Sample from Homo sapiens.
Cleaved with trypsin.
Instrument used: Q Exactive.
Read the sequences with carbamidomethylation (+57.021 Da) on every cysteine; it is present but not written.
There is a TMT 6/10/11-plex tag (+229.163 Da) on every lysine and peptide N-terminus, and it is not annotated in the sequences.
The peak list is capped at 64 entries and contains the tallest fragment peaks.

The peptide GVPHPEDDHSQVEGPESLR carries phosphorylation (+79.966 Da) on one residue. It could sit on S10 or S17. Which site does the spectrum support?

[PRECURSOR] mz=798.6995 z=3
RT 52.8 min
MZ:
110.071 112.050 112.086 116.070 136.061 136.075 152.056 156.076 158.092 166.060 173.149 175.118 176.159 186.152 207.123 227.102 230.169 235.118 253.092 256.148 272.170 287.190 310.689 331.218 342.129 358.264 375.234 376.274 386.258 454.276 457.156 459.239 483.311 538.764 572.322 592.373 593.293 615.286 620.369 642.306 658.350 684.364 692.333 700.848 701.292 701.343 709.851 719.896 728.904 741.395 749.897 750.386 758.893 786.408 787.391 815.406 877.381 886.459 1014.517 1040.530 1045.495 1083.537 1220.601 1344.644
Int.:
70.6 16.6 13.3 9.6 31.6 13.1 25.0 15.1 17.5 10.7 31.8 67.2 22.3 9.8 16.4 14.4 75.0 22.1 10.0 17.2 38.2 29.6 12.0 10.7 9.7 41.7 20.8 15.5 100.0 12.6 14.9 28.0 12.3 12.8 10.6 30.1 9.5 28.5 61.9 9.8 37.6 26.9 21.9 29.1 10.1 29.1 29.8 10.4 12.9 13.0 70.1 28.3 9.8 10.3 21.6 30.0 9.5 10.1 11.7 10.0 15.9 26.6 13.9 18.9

Ion(s) y3 at 375.234, y6 at 658.350 and y7 at 787.391: match for S10, no match for S17. Site assignment: S10 (GVPHPEDDHS[+79.9663]QVEGPESLR).

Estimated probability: 99%
Fragment ions: imm. H 110.071, imm. R-NH3 112.086, y1-NH3 158.092, y1 175.118, tag ion 230.169, b1 287.190, b4(2+) 310.689, internal-PED 342.129, a2 358.264, y3 375.234, b2 386.258, internal-PEDD 457.156, b3 483.311, b8(2+) 538.764, a4 592.373, b4 620.369, y6 658.350, y7 787.391, y8 886.459, y9 1014.517, y10-H3PO4 1083.537, y11-H3PO4 1220.601